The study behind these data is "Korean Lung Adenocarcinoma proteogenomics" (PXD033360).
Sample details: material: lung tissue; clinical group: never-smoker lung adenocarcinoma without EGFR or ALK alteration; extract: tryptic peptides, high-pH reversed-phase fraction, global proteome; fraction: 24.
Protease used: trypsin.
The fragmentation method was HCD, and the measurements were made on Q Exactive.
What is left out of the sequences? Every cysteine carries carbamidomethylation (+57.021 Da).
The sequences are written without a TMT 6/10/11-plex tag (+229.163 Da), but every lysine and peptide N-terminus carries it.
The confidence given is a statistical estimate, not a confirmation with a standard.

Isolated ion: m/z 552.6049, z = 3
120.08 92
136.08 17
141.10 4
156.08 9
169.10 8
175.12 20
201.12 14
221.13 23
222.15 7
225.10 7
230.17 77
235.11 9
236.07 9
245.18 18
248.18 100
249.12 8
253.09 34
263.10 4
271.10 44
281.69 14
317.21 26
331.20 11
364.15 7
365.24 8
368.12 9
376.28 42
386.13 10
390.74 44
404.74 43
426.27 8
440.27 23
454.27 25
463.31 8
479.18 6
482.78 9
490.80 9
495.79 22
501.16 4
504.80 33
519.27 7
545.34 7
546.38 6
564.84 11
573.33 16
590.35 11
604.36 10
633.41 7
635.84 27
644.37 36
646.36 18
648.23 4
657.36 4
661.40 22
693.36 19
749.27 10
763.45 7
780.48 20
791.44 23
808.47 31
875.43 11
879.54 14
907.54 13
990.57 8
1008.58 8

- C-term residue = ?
  Aspartate (D).

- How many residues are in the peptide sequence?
  A total of 12 residues.

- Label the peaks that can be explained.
    271.10 y2
  386.13 y3
  501.16 y4
  648.23 y5
  749.27 y6
  222.15 b2^2+
  661.40 b4
  331.20 b4^2+
  808.47 b5
  404.74 b5^2+
  907.54 b6
  454.27 b6^2+
  1008.58 b7
  504.80 b7^2+
  635.84 b9^2+
  693.36 b10^2+
  253.09 y2-18
  368.12 y3-18
  426.27 b2-17
  573.33 b3-17
  644.37 b4-17
  791.44 b5-17
  990.57 b7-18
  495.79 b7-18^2+
  633.41 a4
  780.48 a5
  879.54 a6
  201.12 int(VT)
  221.13 int(TF-28)
  235.11 int(FD-28)
  249.12 int(TF)
  263.10 int(FD)
  364.15 int(TFD)
  479.18 int(TFDD)
  120.08 F immonium
  230.17 whole tag

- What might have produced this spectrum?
  RGFAFVTFDDHD, 99%

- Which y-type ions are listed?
  y2, y3, y4, y5 and y6.